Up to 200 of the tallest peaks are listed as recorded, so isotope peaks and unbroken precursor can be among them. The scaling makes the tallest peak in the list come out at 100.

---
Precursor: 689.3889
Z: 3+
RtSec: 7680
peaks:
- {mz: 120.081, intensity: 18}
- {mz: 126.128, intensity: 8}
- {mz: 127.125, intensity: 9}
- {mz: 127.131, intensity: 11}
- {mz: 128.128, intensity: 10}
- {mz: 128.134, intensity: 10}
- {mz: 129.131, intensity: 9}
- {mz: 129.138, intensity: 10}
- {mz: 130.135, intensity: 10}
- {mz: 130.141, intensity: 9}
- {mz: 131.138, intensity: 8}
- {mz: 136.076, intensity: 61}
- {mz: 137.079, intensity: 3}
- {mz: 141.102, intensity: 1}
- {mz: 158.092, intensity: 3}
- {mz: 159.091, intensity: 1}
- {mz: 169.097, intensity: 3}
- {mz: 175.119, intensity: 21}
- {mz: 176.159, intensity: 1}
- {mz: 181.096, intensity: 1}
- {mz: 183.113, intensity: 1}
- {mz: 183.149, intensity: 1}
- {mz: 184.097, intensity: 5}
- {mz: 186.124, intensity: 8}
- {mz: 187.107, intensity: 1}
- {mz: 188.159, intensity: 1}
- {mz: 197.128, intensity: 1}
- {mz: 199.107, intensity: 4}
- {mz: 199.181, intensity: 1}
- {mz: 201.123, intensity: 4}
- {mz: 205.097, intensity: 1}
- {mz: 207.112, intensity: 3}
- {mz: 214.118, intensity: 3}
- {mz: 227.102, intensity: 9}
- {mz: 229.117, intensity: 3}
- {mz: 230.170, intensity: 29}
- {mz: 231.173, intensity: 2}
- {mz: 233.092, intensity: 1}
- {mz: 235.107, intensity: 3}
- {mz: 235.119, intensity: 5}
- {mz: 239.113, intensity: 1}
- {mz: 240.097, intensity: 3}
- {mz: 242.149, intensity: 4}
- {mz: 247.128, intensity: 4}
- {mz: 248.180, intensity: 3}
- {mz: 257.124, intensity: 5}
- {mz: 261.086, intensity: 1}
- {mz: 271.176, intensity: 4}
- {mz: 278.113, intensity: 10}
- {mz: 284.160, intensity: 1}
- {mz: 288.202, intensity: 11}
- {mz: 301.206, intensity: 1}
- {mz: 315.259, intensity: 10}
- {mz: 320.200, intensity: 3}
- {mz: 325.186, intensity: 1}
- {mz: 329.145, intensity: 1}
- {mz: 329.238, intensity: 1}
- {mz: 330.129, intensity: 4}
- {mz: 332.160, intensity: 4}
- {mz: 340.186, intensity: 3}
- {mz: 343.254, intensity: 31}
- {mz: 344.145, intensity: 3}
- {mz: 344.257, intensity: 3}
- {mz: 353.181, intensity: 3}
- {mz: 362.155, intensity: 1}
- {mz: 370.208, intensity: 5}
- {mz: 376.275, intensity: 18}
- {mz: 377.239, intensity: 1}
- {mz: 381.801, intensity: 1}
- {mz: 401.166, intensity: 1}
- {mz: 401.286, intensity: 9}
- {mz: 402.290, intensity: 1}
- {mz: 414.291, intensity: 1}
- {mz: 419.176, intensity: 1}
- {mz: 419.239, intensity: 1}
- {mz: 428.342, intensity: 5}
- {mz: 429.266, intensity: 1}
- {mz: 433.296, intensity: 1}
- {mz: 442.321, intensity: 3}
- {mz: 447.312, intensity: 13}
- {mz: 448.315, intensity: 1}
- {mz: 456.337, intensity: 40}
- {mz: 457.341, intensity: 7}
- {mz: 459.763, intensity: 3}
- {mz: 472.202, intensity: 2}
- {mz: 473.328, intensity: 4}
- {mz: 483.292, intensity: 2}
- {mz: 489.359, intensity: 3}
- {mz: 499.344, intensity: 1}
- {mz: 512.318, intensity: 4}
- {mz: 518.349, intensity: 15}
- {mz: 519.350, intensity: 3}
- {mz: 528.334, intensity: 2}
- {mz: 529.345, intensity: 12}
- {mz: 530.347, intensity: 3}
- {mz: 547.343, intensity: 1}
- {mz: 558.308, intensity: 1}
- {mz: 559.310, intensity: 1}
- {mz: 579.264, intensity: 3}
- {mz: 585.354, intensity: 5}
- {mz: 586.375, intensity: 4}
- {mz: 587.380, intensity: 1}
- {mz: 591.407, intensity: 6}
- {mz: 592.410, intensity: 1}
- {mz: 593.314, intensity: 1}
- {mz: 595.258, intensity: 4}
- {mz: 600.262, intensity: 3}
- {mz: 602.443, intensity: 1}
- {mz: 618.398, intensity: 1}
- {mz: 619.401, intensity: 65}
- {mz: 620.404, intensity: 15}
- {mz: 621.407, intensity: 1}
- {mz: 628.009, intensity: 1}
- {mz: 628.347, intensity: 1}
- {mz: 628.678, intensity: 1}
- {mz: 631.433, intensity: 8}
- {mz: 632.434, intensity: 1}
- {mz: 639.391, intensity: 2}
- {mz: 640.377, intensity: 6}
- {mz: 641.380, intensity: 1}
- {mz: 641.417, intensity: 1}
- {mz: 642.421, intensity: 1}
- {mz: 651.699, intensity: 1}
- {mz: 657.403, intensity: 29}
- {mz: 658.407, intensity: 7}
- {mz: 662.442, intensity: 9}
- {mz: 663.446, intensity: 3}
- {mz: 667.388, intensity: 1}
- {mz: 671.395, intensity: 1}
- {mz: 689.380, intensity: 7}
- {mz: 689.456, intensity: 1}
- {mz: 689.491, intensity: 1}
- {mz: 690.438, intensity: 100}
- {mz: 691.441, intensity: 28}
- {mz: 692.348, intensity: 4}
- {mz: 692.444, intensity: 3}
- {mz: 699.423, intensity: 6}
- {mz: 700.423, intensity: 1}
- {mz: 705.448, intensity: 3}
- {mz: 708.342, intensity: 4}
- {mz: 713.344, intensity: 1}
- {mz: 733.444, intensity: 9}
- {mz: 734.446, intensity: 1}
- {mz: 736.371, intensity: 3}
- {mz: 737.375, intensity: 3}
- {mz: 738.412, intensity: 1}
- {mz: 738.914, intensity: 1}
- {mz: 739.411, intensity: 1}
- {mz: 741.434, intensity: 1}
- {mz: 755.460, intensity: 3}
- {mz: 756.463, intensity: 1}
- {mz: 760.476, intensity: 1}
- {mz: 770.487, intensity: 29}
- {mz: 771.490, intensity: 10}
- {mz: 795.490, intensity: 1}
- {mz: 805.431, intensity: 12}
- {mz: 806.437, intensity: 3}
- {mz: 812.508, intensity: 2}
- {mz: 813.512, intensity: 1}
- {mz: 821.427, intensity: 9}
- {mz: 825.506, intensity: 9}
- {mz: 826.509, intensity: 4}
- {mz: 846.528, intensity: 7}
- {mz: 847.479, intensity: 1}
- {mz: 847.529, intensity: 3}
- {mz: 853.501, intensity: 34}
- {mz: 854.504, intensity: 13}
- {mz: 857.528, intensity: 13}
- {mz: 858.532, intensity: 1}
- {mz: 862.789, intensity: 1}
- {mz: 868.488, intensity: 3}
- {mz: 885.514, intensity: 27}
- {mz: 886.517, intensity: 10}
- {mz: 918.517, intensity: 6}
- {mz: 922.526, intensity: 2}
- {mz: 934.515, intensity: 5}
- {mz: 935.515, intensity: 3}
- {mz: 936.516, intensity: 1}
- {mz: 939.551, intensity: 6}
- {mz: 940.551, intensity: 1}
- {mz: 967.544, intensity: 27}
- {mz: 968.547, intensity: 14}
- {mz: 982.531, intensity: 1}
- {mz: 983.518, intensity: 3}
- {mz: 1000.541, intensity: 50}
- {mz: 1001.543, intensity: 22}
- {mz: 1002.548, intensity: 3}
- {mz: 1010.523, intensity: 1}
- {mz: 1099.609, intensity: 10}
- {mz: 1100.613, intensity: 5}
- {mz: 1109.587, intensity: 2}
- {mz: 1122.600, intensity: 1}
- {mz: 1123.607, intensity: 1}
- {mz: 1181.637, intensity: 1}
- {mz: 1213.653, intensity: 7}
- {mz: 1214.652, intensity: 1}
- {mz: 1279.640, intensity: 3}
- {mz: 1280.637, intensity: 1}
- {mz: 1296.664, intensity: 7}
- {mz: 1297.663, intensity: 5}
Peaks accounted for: 175.119 is y1 +R, 288.202 is y2 +I, 401.286 is y3 +L, 529.345 is y4 +Q, 657.403 is y5 +Q, 770.487 is y6 +I, 885.514 is y7 +D, 1000.541 is y8 +D, 1099.609 is y9 +V, 1213.653 is y10 +N, 343.254 is b1 +(+229.16)-L, 456.337 is b2 +I, 619.401 is b3 +Y, 853.501 is b5 +AY, 967.544 is b6 +N, 1181.637 is b8 +VD, 1296.664 is b9 +D, 158.092 is y1-NH3, 271.176 is y2-NH3, 512.318 is y4-NH3, 640.377 is y5-NH3, 868.488 is y7-NH3, 982.531 is y8-H2O, 983.518 is y8-NH3, 1279.640 is b9-NH3, 315.259 is a1, 428.342 is a2, 591.407 is a3, 825.506 is a5, 939.551 is a6, 186.124 is int NV-CO, 201.123 is int DI-CO, 207.112 is int YA-CO, 214.118 is int NV, 229.117 is int DI, 235.107 is int YA, 242.149 is int IQ, 257.124 is int QQ, 278.113 is int YN, 329.145 is int NVD, 330.129 is int VDD, 344.145 is int DDI, 370.208 is int IQQ, 472.202 is int DDIQ, 483.292 is int IQQL, 136.076 is immonium Y, 230.170 is whole tag, 126.128 is reporter, 127.125 is reporter, 127.131 is reporter, 128.128 is reporter, 128.134 is reporter, 129.131 is reporter, 129.138 is reporter, 130.135 is reporter, 130.141 is reporter, 131.138 is reporter, 137.079 is immonium Y iso1, 231.173 is whole tag iso1, 344.257 is b1 iso1, 402.290 is y3 iso1, 457.341 is b2 iso1, 530.347 is y4 iso1, 592.410 is a3 iso1, 620.404 is b3 iso1, 621.407 is b3 iso2, 641.380 is y5-NH3 iso1, 658.407 is y5 iso1, 771.490 is y6 iso1, 826.509 is a5 iso1, 854.504 is b5 iso1, 886.517 is y7 iso1, 940.551 is a6 iso1, 968.547 is b6 iso1, 1001.543 is y8 iso1, 1002.548 is y8 iso2, 1100.613 is y9 iso1, 1214.652 is y10 iso1, 1280.637 is b9-NH3 iso1, 1297.663 is b9 iso1
Assignment: (+229.16)-LIYAYNVDDIQQLIR (99%)
PTMs: a TMT 6/10/11-plex tag on the N-terminus
Theoretical neutral mass: 2065.1411 Da
Precursor error: +1.8 ppm
Share of listed intensity explained: 64%
Backbone bonds with an ion: 13 of 14
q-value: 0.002
From protein: Jumonji, AT rich interactive domain protein 2 (Jarid2, Q9VT00)
Residues: 2322-2336
Observed mass: 2065.145 Da
Residues whose order the peaks leave open: A4-Y5

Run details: Species of origin: Drosophila melanogaster. The sample: run type: fraction series; strain: w1118; material: thorax (skeletal muscle), male; mixed conditions: age 1 week and 8 weeks; fraction: 7. Proteins were cut into peptides with trypsin. MS2 spectra: HCD, acquired on Orbitrap Fusion.